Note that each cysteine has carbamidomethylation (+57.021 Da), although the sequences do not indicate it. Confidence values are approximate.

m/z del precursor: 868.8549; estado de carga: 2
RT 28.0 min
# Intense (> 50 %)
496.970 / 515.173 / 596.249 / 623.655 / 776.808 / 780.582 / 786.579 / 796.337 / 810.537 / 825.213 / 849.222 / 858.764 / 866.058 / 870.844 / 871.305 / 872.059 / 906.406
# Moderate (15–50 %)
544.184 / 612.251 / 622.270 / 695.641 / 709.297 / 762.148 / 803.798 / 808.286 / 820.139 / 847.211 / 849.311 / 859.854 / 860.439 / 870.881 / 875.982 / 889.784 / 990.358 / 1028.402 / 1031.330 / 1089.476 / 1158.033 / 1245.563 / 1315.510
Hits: {"PSNPTDDDVSSGSSSER": "80%"}
Neutral mass: 1735.695 Da
What each peak is: b6 612.251; y6 622.270; y7 709.297; y15(2+) 776.808; y8 796.337; p-18(2+) 859.854; b10 1028.402

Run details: The sample was digested using trypsin. Source instrument: timsTOF Pro.